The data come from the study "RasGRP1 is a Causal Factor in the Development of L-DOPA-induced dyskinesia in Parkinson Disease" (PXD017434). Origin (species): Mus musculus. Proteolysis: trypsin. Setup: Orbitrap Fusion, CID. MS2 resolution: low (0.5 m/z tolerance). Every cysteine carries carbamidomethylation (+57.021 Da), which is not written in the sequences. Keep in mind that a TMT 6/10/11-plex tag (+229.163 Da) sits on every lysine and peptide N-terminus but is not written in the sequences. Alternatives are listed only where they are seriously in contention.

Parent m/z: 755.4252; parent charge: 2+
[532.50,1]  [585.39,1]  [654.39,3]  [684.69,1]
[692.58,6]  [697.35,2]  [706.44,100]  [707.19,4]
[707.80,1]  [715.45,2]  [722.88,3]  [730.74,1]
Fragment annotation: b4-H3PO4 (654.39) | precursor-H3PO4^2+ (706.44)
Interpretation: IIES[Phospho]PERK (90%)
PTMs: phosphorylation on S4; Calculated monoisotopic mass: 1508.8369 Da; Bonds covered: 0 of 7; Observed mass: 1508.836 Da; Order not shown by the fragments: I1-K8